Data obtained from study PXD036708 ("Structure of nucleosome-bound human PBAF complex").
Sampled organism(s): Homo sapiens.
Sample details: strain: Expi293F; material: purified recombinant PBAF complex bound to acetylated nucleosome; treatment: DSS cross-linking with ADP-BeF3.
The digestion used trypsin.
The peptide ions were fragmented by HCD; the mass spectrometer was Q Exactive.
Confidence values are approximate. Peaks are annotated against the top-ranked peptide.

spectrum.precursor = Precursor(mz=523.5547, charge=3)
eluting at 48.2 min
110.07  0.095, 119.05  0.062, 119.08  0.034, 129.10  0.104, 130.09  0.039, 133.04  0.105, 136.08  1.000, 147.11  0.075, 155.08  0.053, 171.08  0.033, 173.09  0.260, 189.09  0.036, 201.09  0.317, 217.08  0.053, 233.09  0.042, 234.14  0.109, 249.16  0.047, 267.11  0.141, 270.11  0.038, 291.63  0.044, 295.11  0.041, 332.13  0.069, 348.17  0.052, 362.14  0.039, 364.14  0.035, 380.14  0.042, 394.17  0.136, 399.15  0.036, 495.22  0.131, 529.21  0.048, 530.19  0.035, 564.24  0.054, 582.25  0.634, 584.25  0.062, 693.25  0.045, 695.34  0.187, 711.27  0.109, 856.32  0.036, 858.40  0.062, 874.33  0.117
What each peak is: 129.10 -> y1-H2O; 130.09 -> y1-NH3; 133.04 -> imm(C(cam)); 136.08 -> imm(Y); 147.11 -> y1; 171.08 -> int. ST-H2O; 173.09 -> a2; 189.09 -> int. ST; 201.09 -> b2; 217.08 -> int. SE; 234.14 -> y2; 267.11 -> int. MY-CO; 291.63 -> y5^2+; 295.11 -> int. MY; 332.13 -> b3; 348.17 -> y6^2+; 362.14 -> int. YSE-H2O; 380.14 -> int. YSE; 394.17 -> y3; 495.22 -> y4; 582.25 -> y5; 693.25 -> b6-H2O; 695.34 -> y6; 711.27 -> b6; 856.32 -> b7-H2O; 858.40 -> y7; 874.33 -> b7
Best candidate: AEMYSEYLSTC(+57.02)SK, probability 0.99
Molecular formula: C66H101N15O25S2 | Error: -7.1 ppm | Share of listed intensity explained: 86% | Protein's organism: Homo sapiens | Observed mass: 1567.642 Da